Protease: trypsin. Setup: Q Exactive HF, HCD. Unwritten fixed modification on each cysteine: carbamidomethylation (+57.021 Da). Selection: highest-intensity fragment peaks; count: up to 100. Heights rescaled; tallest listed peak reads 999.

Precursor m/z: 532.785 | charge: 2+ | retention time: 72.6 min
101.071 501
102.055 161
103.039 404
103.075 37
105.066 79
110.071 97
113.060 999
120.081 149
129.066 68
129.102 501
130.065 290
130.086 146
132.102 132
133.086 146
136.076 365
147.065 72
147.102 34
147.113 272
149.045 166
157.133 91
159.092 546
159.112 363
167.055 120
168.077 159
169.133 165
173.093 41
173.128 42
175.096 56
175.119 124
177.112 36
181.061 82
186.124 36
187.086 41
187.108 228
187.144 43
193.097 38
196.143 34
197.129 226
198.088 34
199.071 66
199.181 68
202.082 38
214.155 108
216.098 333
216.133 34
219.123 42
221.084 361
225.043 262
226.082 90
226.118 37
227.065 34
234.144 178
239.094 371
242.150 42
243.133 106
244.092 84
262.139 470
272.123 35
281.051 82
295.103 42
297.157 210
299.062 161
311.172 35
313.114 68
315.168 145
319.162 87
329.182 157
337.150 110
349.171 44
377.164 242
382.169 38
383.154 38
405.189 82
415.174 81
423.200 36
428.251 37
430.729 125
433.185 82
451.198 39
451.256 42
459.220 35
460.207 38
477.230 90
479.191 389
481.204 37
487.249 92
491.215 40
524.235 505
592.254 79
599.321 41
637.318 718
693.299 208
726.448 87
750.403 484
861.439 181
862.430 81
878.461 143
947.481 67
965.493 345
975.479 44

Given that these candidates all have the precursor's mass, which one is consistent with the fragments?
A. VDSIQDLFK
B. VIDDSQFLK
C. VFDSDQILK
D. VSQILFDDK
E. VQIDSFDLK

D: VSQILFDDK.

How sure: 0.99
Explained peaks:
101.071 → immonium Q
120.081 → immonium F
129.102 → y1-H2O
130.086 → y1-NH3
147.113 → y1
159.112 → a2
187.108 → b2
262.139 → y2
297.157 → b3-H2O
311.172 → internal SQI-H2O
315.168 → b3
319.162 → y5++
329.182 → internal SQI
377.164 → y3
428.251 → b4
430.729 → y7-H2O++
491.215 → internal LFDD
524.235 → y4
637.318 → y5
750.403 → y6
861.439 → y7-NH3
878.461 → y7
947.481 → y8-H2O
965.493 → y8